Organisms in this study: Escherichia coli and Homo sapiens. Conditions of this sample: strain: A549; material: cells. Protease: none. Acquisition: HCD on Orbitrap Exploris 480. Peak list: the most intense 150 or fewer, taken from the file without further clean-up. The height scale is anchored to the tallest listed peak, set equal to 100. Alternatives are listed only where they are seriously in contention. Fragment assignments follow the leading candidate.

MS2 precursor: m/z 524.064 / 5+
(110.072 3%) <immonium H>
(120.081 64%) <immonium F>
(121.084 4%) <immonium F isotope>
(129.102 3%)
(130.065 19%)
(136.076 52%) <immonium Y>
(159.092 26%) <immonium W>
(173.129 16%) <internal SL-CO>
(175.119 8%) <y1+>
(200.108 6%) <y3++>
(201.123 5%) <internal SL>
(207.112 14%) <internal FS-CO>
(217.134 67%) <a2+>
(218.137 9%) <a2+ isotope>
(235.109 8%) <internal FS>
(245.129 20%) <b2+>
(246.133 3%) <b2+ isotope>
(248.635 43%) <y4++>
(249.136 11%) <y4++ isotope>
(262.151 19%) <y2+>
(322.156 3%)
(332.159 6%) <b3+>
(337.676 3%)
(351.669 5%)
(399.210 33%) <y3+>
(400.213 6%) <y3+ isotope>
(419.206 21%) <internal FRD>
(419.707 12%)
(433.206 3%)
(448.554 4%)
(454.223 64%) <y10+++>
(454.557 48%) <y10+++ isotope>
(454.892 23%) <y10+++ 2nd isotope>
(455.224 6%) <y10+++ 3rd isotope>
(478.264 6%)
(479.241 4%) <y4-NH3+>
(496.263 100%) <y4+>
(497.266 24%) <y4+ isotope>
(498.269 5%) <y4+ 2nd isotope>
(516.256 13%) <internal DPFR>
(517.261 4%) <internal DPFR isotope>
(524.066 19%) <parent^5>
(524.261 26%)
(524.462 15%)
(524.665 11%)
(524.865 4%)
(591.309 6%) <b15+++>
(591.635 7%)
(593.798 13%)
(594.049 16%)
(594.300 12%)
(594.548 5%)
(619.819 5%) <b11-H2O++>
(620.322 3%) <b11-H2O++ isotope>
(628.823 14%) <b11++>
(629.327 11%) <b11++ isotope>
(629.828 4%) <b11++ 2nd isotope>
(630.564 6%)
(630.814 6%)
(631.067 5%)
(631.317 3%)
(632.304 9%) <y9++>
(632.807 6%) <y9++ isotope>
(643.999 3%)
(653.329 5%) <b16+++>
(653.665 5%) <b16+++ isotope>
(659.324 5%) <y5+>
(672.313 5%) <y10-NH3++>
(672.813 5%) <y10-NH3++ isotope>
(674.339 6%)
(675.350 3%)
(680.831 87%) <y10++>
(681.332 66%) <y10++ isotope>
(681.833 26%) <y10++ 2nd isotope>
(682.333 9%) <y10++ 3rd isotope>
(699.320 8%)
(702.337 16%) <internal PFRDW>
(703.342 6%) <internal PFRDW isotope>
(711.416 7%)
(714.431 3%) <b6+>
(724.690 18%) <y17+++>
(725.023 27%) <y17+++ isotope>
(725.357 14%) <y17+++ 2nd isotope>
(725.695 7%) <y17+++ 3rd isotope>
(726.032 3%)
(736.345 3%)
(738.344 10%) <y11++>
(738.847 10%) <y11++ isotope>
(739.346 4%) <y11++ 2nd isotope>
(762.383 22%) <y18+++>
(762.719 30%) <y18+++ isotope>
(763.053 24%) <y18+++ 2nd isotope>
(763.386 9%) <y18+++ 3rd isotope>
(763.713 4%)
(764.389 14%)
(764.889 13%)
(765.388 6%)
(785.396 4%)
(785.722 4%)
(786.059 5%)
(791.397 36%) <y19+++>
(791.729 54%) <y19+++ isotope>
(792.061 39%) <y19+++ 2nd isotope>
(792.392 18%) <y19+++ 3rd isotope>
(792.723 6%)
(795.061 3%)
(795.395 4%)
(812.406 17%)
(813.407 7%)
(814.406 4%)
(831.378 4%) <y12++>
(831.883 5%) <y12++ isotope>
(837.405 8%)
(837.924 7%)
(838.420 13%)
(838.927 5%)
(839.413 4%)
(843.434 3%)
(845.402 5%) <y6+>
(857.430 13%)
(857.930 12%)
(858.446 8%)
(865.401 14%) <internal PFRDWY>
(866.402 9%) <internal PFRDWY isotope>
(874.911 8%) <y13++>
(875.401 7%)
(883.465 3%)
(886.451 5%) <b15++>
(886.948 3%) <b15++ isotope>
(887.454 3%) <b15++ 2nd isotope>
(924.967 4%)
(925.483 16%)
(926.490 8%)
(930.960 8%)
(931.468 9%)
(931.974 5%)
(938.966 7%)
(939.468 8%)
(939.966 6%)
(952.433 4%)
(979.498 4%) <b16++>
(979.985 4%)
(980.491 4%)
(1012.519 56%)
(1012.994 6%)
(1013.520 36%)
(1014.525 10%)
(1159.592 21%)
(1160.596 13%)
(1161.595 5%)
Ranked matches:
  PFSLLRGPSWDPFRDWYPHSR [0.99]
Bond coverage: 15 of 20 | Protein's organism: Homo sapiens | Neutral mass: 2615.284 Da